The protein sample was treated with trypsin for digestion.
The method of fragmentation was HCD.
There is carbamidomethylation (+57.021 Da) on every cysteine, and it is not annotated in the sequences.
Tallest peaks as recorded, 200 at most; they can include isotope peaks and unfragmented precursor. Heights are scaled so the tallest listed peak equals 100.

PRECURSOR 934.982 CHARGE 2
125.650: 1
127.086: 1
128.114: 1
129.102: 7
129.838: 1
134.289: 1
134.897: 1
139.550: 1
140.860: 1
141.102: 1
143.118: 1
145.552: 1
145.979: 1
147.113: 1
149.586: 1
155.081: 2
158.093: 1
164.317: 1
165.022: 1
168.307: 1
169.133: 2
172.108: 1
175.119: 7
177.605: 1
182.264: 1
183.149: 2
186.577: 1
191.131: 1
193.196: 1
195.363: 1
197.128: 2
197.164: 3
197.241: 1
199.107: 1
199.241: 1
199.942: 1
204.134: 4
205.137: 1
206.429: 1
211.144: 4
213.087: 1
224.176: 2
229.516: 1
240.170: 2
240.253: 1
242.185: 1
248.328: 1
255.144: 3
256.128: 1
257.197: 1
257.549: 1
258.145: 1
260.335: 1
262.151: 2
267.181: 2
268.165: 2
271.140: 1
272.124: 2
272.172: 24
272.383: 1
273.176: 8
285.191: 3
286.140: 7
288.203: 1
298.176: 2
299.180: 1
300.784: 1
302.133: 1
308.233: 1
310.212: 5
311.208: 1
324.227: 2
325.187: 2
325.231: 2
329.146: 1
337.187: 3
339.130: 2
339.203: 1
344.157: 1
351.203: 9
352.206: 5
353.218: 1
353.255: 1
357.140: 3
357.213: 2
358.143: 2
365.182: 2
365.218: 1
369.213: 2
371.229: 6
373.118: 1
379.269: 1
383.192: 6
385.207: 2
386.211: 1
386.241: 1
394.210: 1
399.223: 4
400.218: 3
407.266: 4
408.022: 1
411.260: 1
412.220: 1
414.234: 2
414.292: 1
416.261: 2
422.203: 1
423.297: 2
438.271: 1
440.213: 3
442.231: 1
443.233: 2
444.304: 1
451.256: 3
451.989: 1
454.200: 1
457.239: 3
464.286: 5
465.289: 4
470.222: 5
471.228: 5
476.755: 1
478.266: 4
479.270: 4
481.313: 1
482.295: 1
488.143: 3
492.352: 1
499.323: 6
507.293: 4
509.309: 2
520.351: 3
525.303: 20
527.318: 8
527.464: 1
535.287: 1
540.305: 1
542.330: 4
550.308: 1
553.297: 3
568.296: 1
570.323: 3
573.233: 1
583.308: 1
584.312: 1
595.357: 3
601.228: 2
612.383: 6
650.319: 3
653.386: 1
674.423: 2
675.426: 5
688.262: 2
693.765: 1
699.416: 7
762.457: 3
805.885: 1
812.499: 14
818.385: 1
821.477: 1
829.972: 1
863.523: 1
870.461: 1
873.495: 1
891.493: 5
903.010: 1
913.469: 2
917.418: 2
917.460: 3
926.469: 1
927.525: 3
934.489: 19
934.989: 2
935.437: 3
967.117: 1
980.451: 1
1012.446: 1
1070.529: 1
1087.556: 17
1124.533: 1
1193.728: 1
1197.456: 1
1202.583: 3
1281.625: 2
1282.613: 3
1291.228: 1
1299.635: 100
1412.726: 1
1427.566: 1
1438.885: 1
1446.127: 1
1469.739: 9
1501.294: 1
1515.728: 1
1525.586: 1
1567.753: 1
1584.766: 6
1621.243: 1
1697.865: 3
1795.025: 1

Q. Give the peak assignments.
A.
y1	175.119
y2	288.203
y3	416.261
y5	612.383
y6	699.416
y7	812.499
y8	927.525
y9	1087.556
y10	1202.583
y11	1299.635
y11++	650.319
y12	1412.726
y13	1469.739
y14	1584.766
y15	1697.865
b1	172.108
b2	285.191
b3	400.218
b4	457.239
b5	570.323
y1-NH3	158.093
y5-NH3	595.357
y9-NH3	1070.529
y11-H2O	1281.625
y11-NH3	1282.613
y14-NH3	1567.753
b2-H2O	267.181
b2-NH3	268.165
b3-NH3	383.192
b4-NH3	440.213
b5-NH3	553.297
a2	257.197
a5	542.330
parent-NH3++	926.469
internal PV-CO	169.133
internal IP-CO	183.149
internal PV	197.128
internal IP	211.144
internal PD	213.087
internal LDG	286.140
internal ISP	298.176
internal PVQ	325.187
internal PDC	373.118
internal LDGI	399.223
internal SPVQ	412.220
internal PVQI	438.271
internal PDCD	488.143
internal PDCDI	601.228
internal PDCDIS	688.262
internal ISP isotope	299.180

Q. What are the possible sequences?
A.
#1 [+43.0058]-KLDGIPDCDISPVQIR (confidence 99%)

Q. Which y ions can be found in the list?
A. y1, y2, y3, y5, y6, y7, y8, y9, y10, y11, y12, y13, y14 and y15.